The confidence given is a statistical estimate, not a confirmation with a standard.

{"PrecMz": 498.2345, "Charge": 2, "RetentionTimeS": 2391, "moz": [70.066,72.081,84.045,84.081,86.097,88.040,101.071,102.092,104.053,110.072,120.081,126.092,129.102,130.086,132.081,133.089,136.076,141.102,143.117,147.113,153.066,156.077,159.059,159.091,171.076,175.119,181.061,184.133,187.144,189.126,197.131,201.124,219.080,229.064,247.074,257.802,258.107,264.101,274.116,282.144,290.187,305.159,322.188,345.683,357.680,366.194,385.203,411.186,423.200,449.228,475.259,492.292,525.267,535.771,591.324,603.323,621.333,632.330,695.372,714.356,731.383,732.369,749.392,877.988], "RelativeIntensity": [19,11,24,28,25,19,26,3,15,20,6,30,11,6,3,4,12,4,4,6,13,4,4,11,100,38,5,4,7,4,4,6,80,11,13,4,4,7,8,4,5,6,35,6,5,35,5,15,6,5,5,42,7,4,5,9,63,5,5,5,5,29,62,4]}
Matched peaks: a2 219.080 | y4 621.333 | y5 749.392 | y3 492.292 | y1 175.119 | y5-H2O(2+) 366.194 | y2 322.188 | imm. K(ac)-NH3 126.092 | y5-NH3 732.369 | imm. Q 101.071 | imm. E-H2O 84.045 | a1 88.040 | imm. M 104.053 | b2 247.074 | b2-H2O 229.064 | y4-H2O 603.323 | imm. F 120.081 | y2-NH3 305.159 | y5-H2O 731.383 | imm. K(ac) 143.117 | int. QE 258.107
Possible peptides:
  DMQEK[+42.0106]FR, 99%
Mods: acetylation on K5 | Calculated mass: 994.4542 Da | Explained intensity: 57% | Bond coverage: 5 of 6 | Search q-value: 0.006 | Protein match: Isochorismatase domain-containing protein 2 (ISOC2, Q96AB3) | Location: 22-28 | Organism: Homo sapiens | Measured neutral mass: 994.454 Da

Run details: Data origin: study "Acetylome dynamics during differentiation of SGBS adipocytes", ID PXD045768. Sample organism: Homo sapiens. The sample: strain: SGBS; material: differentiating adipocytes (cells); treatment: adipogenic differentiation; extract: acetyl-lysine immunoaffinity enriched peptides. Proteins were digested with trypsin. The instrument in this experiment was Q Exactive HF.